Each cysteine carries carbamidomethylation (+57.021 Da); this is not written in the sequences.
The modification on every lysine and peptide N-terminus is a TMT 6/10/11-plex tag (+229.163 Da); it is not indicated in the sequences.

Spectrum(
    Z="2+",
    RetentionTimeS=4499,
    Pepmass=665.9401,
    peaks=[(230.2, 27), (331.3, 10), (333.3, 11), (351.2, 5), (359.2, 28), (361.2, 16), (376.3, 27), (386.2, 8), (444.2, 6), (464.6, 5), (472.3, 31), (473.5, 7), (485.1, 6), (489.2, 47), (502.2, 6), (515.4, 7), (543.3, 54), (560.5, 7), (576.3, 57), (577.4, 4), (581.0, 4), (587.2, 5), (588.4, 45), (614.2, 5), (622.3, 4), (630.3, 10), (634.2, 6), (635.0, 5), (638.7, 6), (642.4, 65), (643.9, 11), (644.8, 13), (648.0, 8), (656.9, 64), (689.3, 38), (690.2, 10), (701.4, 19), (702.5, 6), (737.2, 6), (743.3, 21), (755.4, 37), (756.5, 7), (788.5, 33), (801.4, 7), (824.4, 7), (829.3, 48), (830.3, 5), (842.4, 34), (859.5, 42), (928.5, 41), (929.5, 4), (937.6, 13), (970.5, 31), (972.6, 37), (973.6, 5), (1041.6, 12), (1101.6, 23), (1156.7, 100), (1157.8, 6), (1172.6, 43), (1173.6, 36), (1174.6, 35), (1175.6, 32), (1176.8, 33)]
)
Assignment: ELAVISLK
Conf.: high, 99%
Could also be: none
Chemical formula: C56[13C]8H113N11[15N]2O16
Theoretical neutral mass: 1329.8637 Da
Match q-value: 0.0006
Protein: KICSTOR complex protein kaptin (Kptn, Q8VCX6)
Residues whose order the peaks leave open: none
Annotation: 331.3: a1 | 359.2: b1 | 376.3: y1 | 444.2: a2 | 472.3: b2 | 473.5: b2 M+1 | 489.2: y2 | 515.4: a3 | 543.3: b3 | 576.3: y3 | 577.4: y3 M+1 | 642.4: b4 | 656.9: prec-H2O++ | 689.3: y4 | 690.2: y4 M+1 | 755.4: b5 | 756.5: b5 M+1 | 788.5: y5 | 824.4: b6-H2O | 842.4: b6 | 859.5: y6 | 937.6: b7-H2O | 972.6: y7 | 973.6: y7 M+1

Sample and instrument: This sample is of Mus musculus origin. Conditions of this sample: material: liver; strain: Collaborative Cross inbred strains (mixed); mixed: 10 Collaborative Cross mice of both sexes plus pooled reference channel. Digested with trypsin. The instrument in this experiment was Orbitrap Fusion Lumos; ions were fragmented by CID. Fragment masses are of low resolution, good to about 0.5 m/z.